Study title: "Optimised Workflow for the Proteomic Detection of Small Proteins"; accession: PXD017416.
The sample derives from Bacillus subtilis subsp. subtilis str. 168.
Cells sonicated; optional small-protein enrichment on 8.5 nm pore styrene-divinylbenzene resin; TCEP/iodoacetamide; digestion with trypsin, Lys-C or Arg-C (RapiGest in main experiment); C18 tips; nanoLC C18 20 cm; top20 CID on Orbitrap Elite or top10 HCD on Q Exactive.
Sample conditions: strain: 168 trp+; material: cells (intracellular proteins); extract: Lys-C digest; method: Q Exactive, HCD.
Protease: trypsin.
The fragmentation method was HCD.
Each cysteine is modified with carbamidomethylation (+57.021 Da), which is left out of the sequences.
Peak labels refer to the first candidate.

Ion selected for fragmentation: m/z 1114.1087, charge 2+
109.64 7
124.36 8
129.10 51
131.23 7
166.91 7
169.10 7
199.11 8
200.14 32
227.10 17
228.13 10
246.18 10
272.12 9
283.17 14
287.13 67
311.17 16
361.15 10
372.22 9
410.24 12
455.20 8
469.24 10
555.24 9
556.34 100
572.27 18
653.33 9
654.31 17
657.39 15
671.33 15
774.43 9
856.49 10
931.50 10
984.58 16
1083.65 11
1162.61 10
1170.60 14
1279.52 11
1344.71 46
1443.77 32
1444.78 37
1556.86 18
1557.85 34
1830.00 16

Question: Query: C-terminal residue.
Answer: Lysine, K.

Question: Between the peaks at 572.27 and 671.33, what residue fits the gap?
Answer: Observed difference: 99.06. Matching residue: valine (V). Residue mass: 99.07.

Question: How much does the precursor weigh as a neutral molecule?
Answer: By the relation M = (m/z − 1.00728) × 2, M is 2226.203 Da.

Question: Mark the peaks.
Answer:
y(1)-H2O+: 129.10
internal TP: 199.11
internal NI-CO: 200.14
internal NI: 228.13
y(2)+: 246.18
internal GDV: 272.12
b(3)+: 287.13
internal PGGV: 311.17
internal VCT: 361.15
internal PGGVV: 410.24
b(6)-NH3+: 555.24
y(6)+: 556.34
b(6)+: 572.27
b(7)-H2O+: 653.33
b(7)-NH3+: 654.31
y(7)+: 657.39
b(7)+: 671.33
y(9)+: 856.49
y(10)+: 984.58
y(11)+: 1083.65
y(13)+: 1344.71
y(14)+: 1443.77
y(14)+ 13C: 1444.78
y(15)+: 1556.86

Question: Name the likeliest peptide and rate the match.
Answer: TANIGDVIVCTVKQATPGGVVK, near certain, 99%

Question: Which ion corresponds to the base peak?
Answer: That peak, m/z 556.34, is y(6)+: the last 6 residues (PGGVVK), charge 1+.

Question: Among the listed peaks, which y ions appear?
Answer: y2, y6, y7, y9, y10, y11, y13, y14 and y15.

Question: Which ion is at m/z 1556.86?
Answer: The peak at m/z 1556.86 is y(15)+: the last 15 residues (IVCTVKQATPGGVVK), charge 1+.

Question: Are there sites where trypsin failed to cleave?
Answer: The peptide has 1, after K13.